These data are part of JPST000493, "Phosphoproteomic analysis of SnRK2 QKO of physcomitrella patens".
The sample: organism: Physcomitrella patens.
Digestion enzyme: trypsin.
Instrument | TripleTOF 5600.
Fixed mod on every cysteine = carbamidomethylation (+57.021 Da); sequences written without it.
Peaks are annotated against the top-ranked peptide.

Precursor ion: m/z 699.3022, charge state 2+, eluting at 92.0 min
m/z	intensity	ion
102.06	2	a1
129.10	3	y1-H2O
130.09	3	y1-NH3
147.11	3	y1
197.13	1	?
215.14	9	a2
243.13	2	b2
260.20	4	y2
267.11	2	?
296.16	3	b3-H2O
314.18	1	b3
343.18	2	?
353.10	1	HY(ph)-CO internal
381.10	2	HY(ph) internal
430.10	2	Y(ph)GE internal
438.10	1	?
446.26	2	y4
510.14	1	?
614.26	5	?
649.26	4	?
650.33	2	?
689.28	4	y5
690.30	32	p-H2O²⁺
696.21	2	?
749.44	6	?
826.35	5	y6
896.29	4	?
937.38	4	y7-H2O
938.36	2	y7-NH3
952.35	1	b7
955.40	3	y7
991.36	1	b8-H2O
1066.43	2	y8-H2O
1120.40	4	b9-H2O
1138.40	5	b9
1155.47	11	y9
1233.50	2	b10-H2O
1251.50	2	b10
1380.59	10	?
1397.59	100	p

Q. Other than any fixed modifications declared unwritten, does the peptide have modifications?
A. Yes, the peptide carries phosphorylation on Y7.

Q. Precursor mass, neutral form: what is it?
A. By the relation M = (m/z − 1.00728) × 2, M is 1396.590 Da.

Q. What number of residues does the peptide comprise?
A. Residues: 11.

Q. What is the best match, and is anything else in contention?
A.
1. ELAEEHY(ph)GELK	99%

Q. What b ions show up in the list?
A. b2, b3, b7, b9 and b10.

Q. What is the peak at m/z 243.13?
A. For m/z 243.13, the assignment is b2: the first 2 residues (EL), charge 1+.

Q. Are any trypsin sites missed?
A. It has none.